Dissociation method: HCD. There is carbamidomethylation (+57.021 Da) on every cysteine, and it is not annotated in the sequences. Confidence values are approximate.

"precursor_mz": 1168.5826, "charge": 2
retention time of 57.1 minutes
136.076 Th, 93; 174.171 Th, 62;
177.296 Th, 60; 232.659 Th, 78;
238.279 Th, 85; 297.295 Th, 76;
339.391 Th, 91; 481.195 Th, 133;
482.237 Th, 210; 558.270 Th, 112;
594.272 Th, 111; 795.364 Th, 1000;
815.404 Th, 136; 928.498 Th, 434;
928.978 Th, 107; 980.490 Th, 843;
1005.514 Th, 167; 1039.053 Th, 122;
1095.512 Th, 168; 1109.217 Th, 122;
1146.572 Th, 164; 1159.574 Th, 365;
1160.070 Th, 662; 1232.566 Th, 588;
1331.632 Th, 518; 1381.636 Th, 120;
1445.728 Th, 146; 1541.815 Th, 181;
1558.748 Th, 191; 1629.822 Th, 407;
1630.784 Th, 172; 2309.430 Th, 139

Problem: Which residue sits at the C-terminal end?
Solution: Arginine (R).

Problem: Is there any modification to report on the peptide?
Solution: The answer is no.

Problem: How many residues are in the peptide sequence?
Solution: Number of residues: 21.

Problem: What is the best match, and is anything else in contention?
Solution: TTYDLIANIVHDGKPSEGSYR
Reliability: high

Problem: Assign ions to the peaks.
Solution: y7 (795.364), y9 (980.490), precursor-NH3 2+ (1160.070), y11 (1232.566), y12 (1331.632), y17 2+ (928.498), y15 (1629.822), precursor-H2O 2+ (1159.574), y4 (482.237), y14 (1558.748), b14 (1541.815), y10 (1095.512), b9 (1005.514), y15 2+ (815.404), b4 (481.195), b5 (594.272), imm. Y (136.076)

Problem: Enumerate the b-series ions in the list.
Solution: b4, b5, b9 and b14.

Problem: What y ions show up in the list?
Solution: y4, y7, y9, y10, y11, y12, y14, y15 and y17.

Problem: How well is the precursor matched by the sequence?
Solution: Calc. m/z 1168.5795, error +2.7 ppm.

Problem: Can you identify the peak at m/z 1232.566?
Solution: m/z 1232.566 represents y11, namely the last 11 residues (HDGKPSEGSYR), charge 1+.